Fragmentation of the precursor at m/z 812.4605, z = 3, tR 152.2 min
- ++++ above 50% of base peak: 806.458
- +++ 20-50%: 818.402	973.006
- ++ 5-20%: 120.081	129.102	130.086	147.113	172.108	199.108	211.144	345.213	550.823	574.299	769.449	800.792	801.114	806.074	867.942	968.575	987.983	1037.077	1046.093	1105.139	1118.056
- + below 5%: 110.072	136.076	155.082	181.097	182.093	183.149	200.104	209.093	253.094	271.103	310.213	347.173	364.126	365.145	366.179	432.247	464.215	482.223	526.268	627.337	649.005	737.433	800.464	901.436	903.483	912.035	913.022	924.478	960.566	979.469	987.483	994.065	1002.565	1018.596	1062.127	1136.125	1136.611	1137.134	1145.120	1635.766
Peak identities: [(147.113, "y1"), (345.213, "y3"), (432.247, "y4"), (550.823, "y10 2+"), (912.035, "y16 2+"), (968.575, "y17 2+"), (1105.139, "y20 2+"), (769.449, "y21 3+"), (903.483, "b16 2+"), (1002.565, "b18 2+"), (1046.093, "b19 2+"), (1145.120, "b21 2+"), (129.102, "y1-H2O"), (130.086, "y1-NH3"), (209.093, "b2-H2O"), (482.223, "b5-H2O"), (994.065, "b18-NH3 2+"), (1037.077, "b19-H2O 2+"), (1136.125, "b21-H2O 2+"), (1136.611, "b21-NH3 2+"), (199.108, "a2"), (806.458, "precursor-H2O 3+"), (183.149, "internal-PL-CO"), (211.144, "internal-PL")]
Shortlist:
#1 EPSSVLVQPLRELRSNVVSPTK, probability 90%
Mods: none
Elemental formula: C106H183N31O34
Precursor error: +2.2 ppm
Explained intensity: 50%
Precursor neutral mass: 2434.360 Da
Order taken from the database: S3-V5, V7-E12, L13-N16, P20-T21

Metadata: The sample originates from Homo sapiens. Protein digestion was performed with trypsin. Tandem mass spectra were obtained by HCD.